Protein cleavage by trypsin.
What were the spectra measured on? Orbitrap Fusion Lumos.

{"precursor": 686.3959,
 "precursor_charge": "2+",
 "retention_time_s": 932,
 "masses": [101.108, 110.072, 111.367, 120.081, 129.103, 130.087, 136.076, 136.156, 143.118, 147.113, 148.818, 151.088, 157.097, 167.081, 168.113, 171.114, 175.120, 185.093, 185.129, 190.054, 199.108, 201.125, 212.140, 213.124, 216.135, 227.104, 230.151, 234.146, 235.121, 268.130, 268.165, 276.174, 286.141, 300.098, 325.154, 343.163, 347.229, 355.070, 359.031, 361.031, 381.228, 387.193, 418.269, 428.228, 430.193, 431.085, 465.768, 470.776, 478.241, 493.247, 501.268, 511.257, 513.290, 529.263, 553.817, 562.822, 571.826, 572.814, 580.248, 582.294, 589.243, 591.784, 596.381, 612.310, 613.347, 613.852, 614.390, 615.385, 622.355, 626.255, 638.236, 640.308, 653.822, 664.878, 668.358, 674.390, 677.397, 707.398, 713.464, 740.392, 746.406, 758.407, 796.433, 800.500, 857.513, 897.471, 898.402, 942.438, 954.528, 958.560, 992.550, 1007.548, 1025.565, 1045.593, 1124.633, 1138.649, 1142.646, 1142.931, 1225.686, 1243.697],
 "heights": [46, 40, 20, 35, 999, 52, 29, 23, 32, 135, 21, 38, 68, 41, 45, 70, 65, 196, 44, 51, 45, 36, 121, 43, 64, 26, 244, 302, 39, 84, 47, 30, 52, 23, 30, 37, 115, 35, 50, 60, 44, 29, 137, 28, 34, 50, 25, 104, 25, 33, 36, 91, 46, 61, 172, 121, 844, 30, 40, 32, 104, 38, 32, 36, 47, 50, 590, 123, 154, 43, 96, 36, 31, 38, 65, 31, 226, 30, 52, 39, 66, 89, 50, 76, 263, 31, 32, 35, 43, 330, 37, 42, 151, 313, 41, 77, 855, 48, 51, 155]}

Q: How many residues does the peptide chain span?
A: 14 residues in total.

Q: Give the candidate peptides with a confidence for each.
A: {"KTPSTGSVPVALSK": 0.99}

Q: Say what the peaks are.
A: 101.108: a1; 129.103: y1-H2O; 130.087: y1-NH3; 143.118: VA-CO internal; 147.113: y1; 157.097: PS-CO internal; 167.081: PS-H2O internal; 171.114: VA internal; 185.093: PS internal; 185.129: AL internal; 199.108: TP internal; 201.125: LS internal; 212.140: b2-H2O; 213.124: b2-NH3; 216.135: y2-H2O; 230.151: b2; 234.146: y2; 268.130: TPS-H2O internal; 268.165: PVA internal; 286.141: TPS internal; 343.163: PSTG internal; 347.229: y3; 418.269: y4; 430.193: PSTGS internal; 470.776: y10-H2O++; 513.290: b11++; 529.263: PSTGSV internal; 562.822: y12-H2O++; 571.826: y12++; 596.381: y6-H2O; 613.347: b13++; 613.852: b13++ 13C; 614.390: y6; 622.355: y13++; 677.397: prec-H2O++; 713.464: y7; 740.392: b8-H2O; 758.407: b8; 800.500: y8; 857.513: y9; 954.528: b10; 958.560: y10; 1007.548: b11-H2O; 1025.565: b11; 1045.593: y11; 1124.633: y12-H2O; 1138.649: b12; 1142.646: y12; 1225.686: b13; 1243.697: y13

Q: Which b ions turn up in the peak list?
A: b2, b8, b10, b11, b12 and b13.

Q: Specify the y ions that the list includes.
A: y1, y2, y3, y4, y6, y7, y8, y9, y10, y11, y12 and y13.

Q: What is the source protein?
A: Transmembrane protein 190 (TMEM190, Q8WZ59), residues 137 to 150.